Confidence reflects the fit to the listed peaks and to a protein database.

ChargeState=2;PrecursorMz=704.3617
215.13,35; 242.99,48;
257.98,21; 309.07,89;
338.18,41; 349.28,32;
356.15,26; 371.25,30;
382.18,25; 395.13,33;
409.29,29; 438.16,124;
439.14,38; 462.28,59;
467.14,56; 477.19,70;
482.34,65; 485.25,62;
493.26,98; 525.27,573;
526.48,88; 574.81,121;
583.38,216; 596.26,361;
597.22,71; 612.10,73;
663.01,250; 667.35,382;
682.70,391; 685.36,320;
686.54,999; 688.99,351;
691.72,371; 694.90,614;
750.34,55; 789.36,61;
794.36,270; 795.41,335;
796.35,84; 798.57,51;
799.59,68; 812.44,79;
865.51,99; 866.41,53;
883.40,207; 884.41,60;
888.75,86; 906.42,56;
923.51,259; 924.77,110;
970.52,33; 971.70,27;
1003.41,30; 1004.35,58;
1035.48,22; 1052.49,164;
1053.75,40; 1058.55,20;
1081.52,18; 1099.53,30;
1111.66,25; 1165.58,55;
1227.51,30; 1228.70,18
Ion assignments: 309.07 (y2), 438.16 (y3), 525.27 (y4), 596.26 (y5), 667.35 (y6), 795.41 (y7), 923.51 (y8), 462.28 (y8²⁺), 1052.49 (y9), 1165.58 (y10), 583.38 (y10²⁺), 242.99 (b2), 356.15 (b3), 485.25 (b4), 812.44 (b7), 883.40 (b8), 970.52 (b9), 1099.53 (b10), 1227.51 (b11), 906.42 (y8-NH3), 1035.48 (y9-NH3), 338.18 (b3-H2O), 467.14 (b4-H2O), 794.36 (b7-H2O), 865.51 (b8-H2O), 1081.52 (b10-H2O), 215.13 (a2), 694.90 (p-H2O²⁺), 439.14 (y3 M+1), 597.22 (y5 M+1), 796.35 (y7 M+1), 884.41 (b8 M+1), 1228.70 (b11 M+1)
Best hit: ELLEQQAASEQR[Label:13C(6)]
Match confidence: 0.99
Molecular formula: C51[13C]6H96N18O23 | Error: -0.6 ppm | Bonds covered: 10 of 11 | Protein: Pleckstrin homology-like domain family B member 3 (PHLDB3, Q6NSJ2) | Residues: 160-171 | Protein's organism: Homo sapiens | Observed mass: 1406.709 Da | Order not shown by the fragments: E1-L2

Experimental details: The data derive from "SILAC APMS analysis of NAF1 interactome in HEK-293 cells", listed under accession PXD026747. The sample was taken from Homo sapiens. The protease used was trypsin. Acquisition instrument: LTQ Orbitrap Elite. Low-resolution MS/MS; allow 0.5 m/z on fragment masses.